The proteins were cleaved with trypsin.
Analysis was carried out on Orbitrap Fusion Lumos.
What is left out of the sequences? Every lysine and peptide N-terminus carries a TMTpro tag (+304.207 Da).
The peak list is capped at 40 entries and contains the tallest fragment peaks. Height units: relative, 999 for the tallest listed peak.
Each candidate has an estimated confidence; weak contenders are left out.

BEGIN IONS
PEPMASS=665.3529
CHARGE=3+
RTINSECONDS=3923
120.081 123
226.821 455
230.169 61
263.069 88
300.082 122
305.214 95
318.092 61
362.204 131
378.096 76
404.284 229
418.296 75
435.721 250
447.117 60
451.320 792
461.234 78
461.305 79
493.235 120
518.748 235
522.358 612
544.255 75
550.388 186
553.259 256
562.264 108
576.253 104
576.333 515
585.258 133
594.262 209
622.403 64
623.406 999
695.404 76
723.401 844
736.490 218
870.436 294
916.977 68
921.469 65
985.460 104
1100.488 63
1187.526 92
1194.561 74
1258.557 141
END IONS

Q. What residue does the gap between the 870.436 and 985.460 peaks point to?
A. Here the gap is 115.024, a match for aspartate (D) with its residue mass of 115.027.

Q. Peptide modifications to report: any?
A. Yes, namely deamidation on N3 and oxidation on M5.

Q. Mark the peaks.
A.
y1 +K: 451.320
y2 +A: 522.358
y3 +T: 623.406
y4 +I: 736.490
b1 +V: 404.284
b2 +G: 461.305
b3 +N(deam): 576.333
b4 +F: 723.401
b5 +M(ox): 870.436
b6 +D: 985.460
b7 +D: 1100.488
b8 +S: 1187.526
b9 +A: 1258.557
b6-CH4SO: 921.469
b9-CH4SO: 1194.561
a4: 695.404
internal M(ox)D: 263.069
internal DDS-H2O: 300.082
internal DDS: 318.092
internal M(ox)DD: 378.096
immonium F: 120.081
intact tag: 305.214

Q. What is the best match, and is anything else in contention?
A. VGN(deam)FM(ox)DDSAITAK (prob. 0.99)

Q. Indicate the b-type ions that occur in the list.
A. b1, b2, b3, b4, b5, b6, b7, b8 and b9.

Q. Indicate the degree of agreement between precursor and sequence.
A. That is an error of +2.3 ppm, since the calculated m/z is 665.3514.

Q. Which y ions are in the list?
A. y1, y2, y3 and y4.

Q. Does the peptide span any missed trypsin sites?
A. There are none.